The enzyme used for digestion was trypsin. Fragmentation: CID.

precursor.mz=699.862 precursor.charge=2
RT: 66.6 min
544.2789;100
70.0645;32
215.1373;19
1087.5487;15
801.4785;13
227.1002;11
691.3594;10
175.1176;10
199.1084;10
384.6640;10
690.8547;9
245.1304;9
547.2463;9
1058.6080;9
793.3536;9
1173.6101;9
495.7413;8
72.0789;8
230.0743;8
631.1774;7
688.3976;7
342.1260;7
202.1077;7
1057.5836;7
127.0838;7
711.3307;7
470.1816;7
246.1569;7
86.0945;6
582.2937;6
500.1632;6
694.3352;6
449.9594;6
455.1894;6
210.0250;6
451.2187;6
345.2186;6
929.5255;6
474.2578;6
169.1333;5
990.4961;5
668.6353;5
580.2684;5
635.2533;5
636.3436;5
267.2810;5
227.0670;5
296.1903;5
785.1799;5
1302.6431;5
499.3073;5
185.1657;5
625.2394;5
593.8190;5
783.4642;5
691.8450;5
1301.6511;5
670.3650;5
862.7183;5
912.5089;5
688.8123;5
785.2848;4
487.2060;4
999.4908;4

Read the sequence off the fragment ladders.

For the precursor at m/z 699.862 in charge state 2+, the neutral mass is 1397.709 Da.

With water plus a proton (19.018) as the starting point, the y ladder from the C-terminus reads:
y1 175.1176: +156.0998 = R
y2 246.1569: +71.0393 = A
y3 345.2186: +99.0617 = V
y4 474.2578: +129.0392 = E
y6 688.3976: +214.1398 = a gap that could be L/I + T
y7 801.4785: +113.0809 = L/I
y8 929.5255: +128.0470 = Q
y9 1057.5836: +128.0581 = Q
y11 1301.6511: +244.0675 = a gap that could be D + E
Final y -> MH+: 97.07 = P

Starting from a proton (1.007), the b series reads from the N-terminus:
b2 227.1002: +226.0929 = a gap that could be E + P
b3 342.1260: +115.0258 = D
b4 470.1816: +128.0556 = Q
b6 711.3307: +241.1491 = a gap that could be L/I + Q

From b 227.1002, y 1301.6511 and the neutral mass: 129.03 = E

Together the steps give PEDQQL{214.1398}EVAR, with each open stretch written as its mass. Any L could be I.

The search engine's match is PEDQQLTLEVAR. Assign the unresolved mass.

214.1398: TL, 214.132 by calculation
Calculated mass 1397.715 Da; observed 1397.709 Da.

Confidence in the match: high
Annotation: imm. P 70.0645, imm. V 72.0789, imm. L/I 86.0945, y1 175.1176, a2 199.1084, b2 227.1002, y2 246.1569, b3 342.1260, y3 345.2186, b4 470.1816, y4 474.2578, y6 688.3976, p-H2O^2 690.8547, p-NH3^2 691.3594, b6 711.3307, y7-H2O 783.4642, y7 801.4785, y8-NH3 912.5089, y8 929.5255, y9 1057.5836, y11 1301.6511, y11 isotope 1302.6431